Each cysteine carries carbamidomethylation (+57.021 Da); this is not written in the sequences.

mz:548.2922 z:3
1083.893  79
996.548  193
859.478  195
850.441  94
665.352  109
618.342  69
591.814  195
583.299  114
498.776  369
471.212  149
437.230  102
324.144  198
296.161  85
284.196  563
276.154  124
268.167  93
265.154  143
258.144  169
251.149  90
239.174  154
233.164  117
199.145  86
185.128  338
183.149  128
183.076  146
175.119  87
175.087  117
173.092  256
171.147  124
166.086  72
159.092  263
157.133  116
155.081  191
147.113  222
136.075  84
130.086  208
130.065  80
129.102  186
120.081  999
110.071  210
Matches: {"EALFWHLQQTLEK": "near certain, 99%"}
Theoretical neutral mass: 1641.8515 Da
Precursor error: +2.0 ppm
Matched intensity: 70%
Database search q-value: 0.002
Observed mass: 1641.855 Da
Peak identities:
1083.893  79 "n/a"
996.548  193 "y8"
859.478  195 "y7"
850.441  94 "n/a"
665.352  109 "y10++"
618.342  69 "y5"
591.814  195 "y9++"
583.299  114 "y9-NH3++"
498.776  369 "y8++"
471.212  149 "internal FWH"
437.230  102 "internal WHL"
324.144  198 "internal WH"
296.161  85 "b3-H2O"
284.196  563 "n/a"
276.154  124 "y2"
268.167  93 "n/a"
265.154  143 "n/a"
258.144  169 "y2-H2O"
251.149  90 "internal HL"
239.174  154 "n/a"
233.164  117 "n/a"
199.145  86 "n/a"
185.128  338 "internal AL"
183.149  128 "n/a"
183.076  146 "b2-H2O"
175.119  87 "n/a"
175.087  117 "n/a"
173.092  256 "a2"
171.147  124 "n/a"
166.086  72 "n/a"
159.092  263 "W immonium"
157.133  116 "internal AL-CO"
155.081  191 "n/a"
147.113  222 "y1"
136.075  84 "n/a"
130.086  208 "y1-NH3"
130.065  80 "n/a"
129.102  186 "y1-H2O"
120.081  999 "F immonium"
110.071  210 "H immonium"

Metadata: enzyme=trypsin. Note that the data were acquired on Q Exactive with HCD fragmentation.